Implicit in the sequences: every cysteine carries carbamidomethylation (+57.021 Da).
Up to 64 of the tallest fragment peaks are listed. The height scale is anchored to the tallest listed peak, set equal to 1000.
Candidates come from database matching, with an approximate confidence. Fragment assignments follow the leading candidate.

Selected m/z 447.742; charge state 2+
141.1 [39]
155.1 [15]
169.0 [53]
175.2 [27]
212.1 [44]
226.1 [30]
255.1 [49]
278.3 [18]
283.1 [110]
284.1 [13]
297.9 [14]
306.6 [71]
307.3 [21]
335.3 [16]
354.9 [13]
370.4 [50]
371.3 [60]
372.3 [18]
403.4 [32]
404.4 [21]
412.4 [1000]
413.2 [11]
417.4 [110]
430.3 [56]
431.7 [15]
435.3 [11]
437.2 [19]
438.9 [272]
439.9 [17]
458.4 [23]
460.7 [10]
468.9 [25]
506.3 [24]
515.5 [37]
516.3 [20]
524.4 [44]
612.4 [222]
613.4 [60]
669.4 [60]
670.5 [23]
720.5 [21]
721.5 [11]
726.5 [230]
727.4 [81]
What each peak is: y1 at 175.2, y3 at 371.3, y4 at 458.4, y6 at 612.4, y7 at 669.4, y8 at 726.5, y9++ at 412.4, b2 at 169.0, b3 at 226.1, b4 at 283.1, b6 at 437.2, b7 at 524.4, b9 at 720.5, b7-H2O at 506.3, a2 at 141.1, a4 at 255.1, prec-H2O++ at 438.9, y3 iso1 at 372.3, y6 iso1 at 613.4, y7 iso1 at 670.5, b9 iso1 at 721.5, y8 iso1 at 727.4
Peptide: APGGPGSPVR
Estimated probability: 0.99
Modified residues: none
Formula: C38H63N13O12
Calculated monoisotopic mass: 893.4719 Da
Explained intensity: 79%
Protein: Uncharacterized protein (Tb11.02.3180, Q385L8)
Position in protein: 710-719
Protein's organism: Trypanosoma brucei
Measured neutral mass: 893.469 Da

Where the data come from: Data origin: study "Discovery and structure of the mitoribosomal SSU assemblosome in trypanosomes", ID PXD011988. The material is from Trypanosoma brucei brucei TREU927. The sample: strain: TREU927; material: affinity-purified mitoribosomal small subunit assembly intermediate. Proteins were proteolysed with trypsin. Data acquired on LTQ Orbitrap Elite. Expect fragment mass errors of up to 0.5 m/z.